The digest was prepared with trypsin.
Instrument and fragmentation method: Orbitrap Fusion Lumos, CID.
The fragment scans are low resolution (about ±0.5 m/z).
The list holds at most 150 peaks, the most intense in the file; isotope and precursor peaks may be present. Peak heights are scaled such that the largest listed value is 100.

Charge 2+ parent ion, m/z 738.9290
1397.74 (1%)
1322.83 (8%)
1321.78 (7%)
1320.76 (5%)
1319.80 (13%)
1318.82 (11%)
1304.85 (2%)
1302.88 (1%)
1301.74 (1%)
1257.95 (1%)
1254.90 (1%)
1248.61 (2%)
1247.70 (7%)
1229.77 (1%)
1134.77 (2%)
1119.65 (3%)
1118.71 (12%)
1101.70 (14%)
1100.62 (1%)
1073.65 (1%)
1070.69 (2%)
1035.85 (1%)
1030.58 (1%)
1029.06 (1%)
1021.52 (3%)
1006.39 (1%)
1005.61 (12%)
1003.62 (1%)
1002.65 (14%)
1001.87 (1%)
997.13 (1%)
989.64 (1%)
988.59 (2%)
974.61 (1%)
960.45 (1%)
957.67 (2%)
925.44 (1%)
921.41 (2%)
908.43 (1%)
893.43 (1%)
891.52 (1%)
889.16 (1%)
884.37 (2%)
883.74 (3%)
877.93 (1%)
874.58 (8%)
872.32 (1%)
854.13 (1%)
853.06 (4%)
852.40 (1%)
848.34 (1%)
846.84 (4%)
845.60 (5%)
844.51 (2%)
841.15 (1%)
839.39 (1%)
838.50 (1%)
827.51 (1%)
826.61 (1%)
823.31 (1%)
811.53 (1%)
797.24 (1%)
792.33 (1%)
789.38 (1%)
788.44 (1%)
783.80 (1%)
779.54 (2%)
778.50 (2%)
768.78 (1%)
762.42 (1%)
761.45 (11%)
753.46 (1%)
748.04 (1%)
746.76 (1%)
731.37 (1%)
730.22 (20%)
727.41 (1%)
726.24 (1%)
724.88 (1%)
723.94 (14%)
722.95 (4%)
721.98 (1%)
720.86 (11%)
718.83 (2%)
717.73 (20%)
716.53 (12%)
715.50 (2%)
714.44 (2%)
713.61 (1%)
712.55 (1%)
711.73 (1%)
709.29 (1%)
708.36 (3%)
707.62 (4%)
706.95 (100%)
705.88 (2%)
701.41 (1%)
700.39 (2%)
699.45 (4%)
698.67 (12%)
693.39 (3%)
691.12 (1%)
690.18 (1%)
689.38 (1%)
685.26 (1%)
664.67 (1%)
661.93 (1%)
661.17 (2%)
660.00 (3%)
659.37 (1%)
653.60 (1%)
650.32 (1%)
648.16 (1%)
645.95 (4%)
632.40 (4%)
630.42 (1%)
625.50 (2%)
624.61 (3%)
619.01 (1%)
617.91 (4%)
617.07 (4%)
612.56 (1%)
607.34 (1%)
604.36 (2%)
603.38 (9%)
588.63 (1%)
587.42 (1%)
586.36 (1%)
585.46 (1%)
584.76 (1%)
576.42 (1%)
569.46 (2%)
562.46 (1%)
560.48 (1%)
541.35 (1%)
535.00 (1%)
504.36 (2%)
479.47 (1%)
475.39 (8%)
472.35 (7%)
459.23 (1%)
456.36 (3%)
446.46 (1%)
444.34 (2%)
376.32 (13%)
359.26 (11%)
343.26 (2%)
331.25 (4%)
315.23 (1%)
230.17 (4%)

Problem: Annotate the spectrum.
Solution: y1 +K[+229.1629] = 376.32 | y2 +V = 475.39 | y3 +Q = 603.38 | y4 +L = 716.53 | y5 +E = 845.60 | y6 +C[+57.0215] = 1005.61 | y7 +I = 1118.71 | b1 +[+229.1629]-E = 359.26 | b2 +I = 472.35 | b3 +C[+57.0215] = 632.40 | b4 +E = 761.45 | b5 +L = 874.58 | b6 +Q = 1002.65 | a1 = 331.25 | a2 = 444.34 | b7 or y7-NH3 = 1101.70 | p-H2O(2+) = 730.22 | b4 isotope = 762.42 | b6 isotope = 1003.62 | y7 isotope = 1119.65

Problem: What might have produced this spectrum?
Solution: [+229.1629]-EIC[+57.0215]ELQVK[+229.1629], probability 99%

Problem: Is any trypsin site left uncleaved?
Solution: No site was missed.

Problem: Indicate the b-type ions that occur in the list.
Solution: b1, b2, b3, b4, b5 and b6.

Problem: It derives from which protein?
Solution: Progesterone-induced-blocking factor 1 (PIBF1, Q8WXW3), residues 197 to 204.